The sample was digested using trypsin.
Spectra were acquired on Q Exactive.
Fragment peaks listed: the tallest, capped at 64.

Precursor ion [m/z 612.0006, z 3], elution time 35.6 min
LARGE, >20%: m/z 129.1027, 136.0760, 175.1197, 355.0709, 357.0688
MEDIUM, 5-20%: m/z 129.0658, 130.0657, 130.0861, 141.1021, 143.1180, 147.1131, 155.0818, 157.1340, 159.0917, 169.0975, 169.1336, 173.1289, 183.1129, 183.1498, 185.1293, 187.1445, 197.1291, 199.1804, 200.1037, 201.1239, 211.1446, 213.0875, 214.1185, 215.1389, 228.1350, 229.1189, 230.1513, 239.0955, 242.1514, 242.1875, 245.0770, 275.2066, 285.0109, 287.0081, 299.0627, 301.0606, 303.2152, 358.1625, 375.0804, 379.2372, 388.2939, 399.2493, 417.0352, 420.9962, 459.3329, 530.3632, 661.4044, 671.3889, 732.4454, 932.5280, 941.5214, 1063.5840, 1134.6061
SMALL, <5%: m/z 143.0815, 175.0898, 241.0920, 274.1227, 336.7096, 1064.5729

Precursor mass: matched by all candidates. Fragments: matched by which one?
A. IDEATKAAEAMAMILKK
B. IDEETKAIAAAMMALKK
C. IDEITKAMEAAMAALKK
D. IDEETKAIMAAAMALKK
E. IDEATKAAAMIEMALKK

Candidate C, IDEITKAMEAAMAALKK. For the b and y ions, the match counts are 5 for A, 6 for B, 11 for C, 8 for D and 6 for E.

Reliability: 99%
Fragment annotation: [(147.1131, "y1"), (275.2066, "y2"), (388.2939, "y3"), (459.3329, "y4"), (530.3632, "y5"), (661.4044, "y6"), (732.4454, "y7"), (932.5280, "y9"), (1134.6061, "y11"), (229.1189, "b2"), (358.1625, "b3"), (129.1027, "y1-H2O"), (130.0861, "y1-NH3"), (201.1239, "a2")]